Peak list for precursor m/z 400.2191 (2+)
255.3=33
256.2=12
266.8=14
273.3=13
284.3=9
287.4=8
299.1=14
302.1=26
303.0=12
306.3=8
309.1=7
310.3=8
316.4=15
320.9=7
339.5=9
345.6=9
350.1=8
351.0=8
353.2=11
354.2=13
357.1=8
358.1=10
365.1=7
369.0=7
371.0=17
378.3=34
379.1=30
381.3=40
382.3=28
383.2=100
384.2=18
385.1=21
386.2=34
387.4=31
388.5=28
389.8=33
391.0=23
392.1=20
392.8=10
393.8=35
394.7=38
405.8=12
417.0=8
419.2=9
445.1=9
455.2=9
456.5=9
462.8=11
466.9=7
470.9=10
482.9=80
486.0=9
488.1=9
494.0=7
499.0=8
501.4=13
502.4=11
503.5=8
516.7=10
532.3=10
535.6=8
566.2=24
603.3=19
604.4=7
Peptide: no reliable match
Observed mass: 798.424 Da

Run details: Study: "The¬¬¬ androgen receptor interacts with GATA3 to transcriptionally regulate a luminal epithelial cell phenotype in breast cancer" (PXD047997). Species: Homo sapiens. Experimental condition: material: breast cancer cell line chromatin; extract: chromatin immunoprecipitation (RIME). enzyme=trypsin. Instrument used: LTQ Orbitrap Velos. Fragmentation used: CID. The fragment scans are low resolution (about ±0.5 m/z).